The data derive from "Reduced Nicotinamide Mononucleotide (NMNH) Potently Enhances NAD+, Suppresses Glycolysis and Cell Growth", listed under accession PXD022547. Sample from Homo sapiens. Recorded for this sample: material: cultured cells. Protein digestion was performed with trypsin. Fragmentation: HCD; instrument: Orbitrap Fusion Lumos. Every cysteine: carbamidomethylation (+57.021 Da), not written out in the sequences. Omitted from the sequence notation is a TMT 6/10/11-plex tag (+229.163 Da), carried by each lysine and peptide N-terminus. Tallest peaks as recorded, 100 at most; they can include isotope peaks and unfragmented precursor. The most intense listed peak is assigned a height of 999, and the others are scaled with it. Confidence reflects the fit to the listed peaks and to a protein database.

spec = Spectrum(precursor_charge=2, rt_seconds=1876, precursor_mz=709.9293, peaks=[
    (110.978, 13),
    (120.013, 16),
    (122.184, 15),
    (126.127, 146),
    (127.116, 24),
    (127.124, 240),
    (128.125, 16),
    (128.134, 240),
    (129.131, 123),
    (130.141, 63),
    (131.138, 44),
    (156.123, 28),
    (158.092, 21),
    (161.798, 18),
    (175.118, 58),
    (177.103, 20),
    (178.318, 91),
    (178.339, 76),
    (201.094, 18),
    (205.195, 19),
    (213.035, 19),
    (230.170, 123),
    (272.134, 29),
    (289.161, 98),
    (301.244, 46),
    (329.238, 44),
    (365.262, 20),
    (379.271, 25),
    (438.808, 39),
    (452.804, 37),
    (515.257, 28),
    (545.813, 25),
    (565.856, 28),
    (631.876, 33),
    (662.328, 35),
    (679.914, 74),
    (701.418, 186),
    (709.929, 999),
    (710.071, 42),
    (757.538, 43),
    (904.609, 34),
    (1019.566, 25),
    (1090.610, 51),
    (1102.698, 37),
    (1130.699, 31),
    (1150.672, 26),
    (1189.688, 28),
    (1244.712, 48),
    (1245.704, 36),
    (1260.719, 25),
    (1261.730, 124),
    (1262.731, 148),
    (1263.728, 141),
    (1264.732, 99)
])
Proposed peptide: VAKFPENR, 99%
PTMs: only the fixed ones
Molecular formula: C59[13C]8H109N15[15N]2O16
Calculated mass: 1417.8447 Da
Error: -0.5 ppm
Explained intensity: 69%
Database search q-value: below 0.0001
Protein's organism: Homo sapiens
Precursor neutral mass: 1417.844 Da
Marked peaks:
126.127  reporter
127.124  reporter
128.125  reporter
128.134  reporter
129.131  reporter
130.141  reporter
131.138  reporter
158.092  y1-NH3
175.118  y1
230.170  whole tag
272.134  y2-NH3
289.161  y2
301.244  a1
329.238  b1
452.804  b4++
515.257  y4
545.813  y7++
565.856  b6++
662.328  y5
701.418  prec-NH3++
709.929  prec++
757.538  b3
904.609  b4
1019.566  y6
1090.610  y7
1102.698  a6
1130.699  b6